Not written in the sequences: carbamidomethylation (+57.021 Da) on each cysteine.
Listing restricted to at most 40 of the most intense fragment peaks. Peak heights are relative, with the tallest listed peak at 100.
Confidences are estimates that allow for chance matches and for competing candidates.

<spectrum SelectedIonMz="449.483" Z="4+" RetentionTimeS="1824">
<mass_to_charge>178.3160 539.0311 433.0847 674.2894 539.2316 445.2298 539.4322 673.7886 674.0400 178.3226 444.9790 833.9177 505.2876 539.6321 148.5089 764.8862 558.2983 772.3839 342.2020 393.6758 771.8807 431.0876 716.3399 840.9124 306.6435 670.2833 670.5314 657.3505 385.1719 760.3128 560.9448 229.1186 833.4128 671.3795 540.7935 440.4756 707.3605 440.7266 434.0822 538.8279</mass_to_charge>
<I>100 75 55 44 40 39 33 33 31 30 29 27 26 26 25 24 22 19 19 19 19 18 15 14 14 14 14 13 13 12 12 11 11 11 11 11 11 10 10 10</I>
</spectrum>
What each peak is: 505.2876 is y9++ | 540.7935 is z10++ | 707.3605 is z13++ | 771.8807 is z14++ | 306.6435 is b5++ | 393.6758 is b7++ | 716.3399 is c6+ | 764.8862 is c14++ | 833.4128 is c15++ | 444.9790 is prec-H2O++++ | 445.2298 is prec-H2O++++ 13C | 772.3839 is z14++ 13C
Best hit: VHEVM(+15.99)SSPVITVDTHK
Confidence: highly likely, 90%
PTMs: oxidation on M5
Theoretical neutral mass: 1793.8982 Da
Bonds covered: 7 of 15
Neutral mass: 1793.903 Da
Residues whose order the peaks leave open: V1-H2, V4-M5, P8-T14

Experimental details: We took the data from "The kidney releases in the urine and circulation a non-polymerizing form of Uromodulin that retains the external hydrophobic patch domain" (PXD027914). The sample: organism: Homo sapiens; method: Orbitrap Fusion Lumos, trypsin digest, EThcD. The proteins underwent trypsin digestion. Fragment ions were generated by EThcD.